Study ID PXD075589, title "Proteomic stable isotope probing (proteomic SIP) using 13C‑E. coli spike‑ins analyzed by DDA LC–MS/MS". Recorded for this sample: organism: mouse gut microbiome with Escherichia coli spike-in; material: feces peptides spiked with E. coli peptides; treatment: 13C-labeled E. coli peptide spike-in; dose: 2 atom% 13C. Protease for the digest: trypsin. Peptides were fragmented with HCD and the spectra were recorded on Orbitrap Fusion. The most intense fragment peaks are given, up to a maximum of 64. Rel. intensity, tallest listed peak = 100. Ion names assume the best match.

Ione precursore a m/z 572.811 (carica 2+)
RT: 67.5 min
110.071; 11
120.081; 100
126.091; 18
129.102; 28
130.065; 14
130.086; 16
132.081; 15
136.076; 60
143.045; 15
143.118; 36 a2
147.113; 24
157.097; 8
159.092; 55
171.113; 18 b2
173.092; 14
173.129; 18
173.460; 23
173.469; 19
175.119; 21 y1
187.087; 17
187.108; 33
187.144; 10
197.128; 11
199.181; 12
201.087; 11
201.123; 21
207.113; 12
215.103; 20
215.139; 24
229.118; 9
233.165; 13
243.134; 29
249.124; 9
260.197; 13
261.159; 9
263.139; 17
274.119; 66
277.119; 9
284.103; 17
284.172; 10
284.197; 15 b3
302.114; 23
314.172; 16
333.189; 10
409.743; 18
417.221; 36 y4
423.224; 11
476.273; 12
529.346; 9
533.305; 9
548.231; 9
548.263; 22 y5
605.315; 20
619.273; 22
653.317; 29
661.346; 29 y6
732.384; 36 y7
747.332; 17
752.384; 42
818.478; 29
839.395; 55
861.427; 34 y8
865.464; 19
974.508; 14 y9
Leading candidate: GILEALMGNAR
Probability: 99%
Modified residues: none
Molecular formula: C48H85N15O15S
Matched intensity: 18%
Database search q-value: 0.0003
Measured neutral mass: 1143.607 Da